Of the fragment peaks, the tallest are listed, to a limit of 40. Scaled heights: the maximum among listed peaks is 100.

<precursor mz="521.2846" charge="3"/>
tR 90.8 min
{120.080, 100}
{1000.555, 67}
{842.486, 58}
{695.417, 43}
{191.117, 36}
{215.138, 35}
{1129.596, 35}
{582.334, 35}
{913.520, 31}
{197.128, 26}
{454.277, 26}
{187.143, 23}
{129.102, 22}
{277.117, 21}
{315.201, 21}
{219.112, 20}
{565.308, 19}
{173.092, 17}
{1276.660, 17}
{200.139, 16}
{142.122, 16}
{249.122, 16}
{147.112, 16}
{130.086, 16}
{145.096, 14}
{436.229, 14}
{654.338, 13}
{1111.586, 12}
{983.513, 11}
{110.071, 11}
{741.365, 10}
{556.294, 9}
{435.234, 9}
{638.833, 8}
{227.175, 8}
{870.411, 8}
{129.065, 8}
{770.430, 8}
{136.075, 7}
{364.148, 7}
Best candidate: ITAFESAFLQH[Carbamidomethyl]IK
Match probability: 75%
Other contenders: none found
Ion assignments: y1 +K at 147.112, y3 +H[Carbamidomethyl]I at 454.277, y4 +Q at 582.334, y5 +L at 695.417, y6 +F at 842.486, y7 +A at 913.520, y8 +S at 1000.555, y9 +E at 1129.596, y10 +F at 1276.660, y10++ at 638.833, b2 +IT at 215.138, y1-H2O at 129.102, y1-NH3 at 130.086, y9-H2O at 1111.586, y9-H2O++ at 556.294, b2-H2O at 197.128, a2 at 187.143, internal TA-CO at 145.096, internal TA at 173.092, internal AF-CO at 191.117, internal AF at 219.112, internal FE-CO at 249.122, internal FE at 277.117, internal FES at 364.148, internal LQH[Carbamidomethyl] at 436.229, imm(H) at 110.071, imm(F) at 120.080

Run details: Sample species: Mytilus edulis. Sample details: material: digestive gland mitochondria; extract: phosphoprotein enrichment; treatment: normoxic control. Protease for the digest: trypsin. Instrument used: Q Exactive.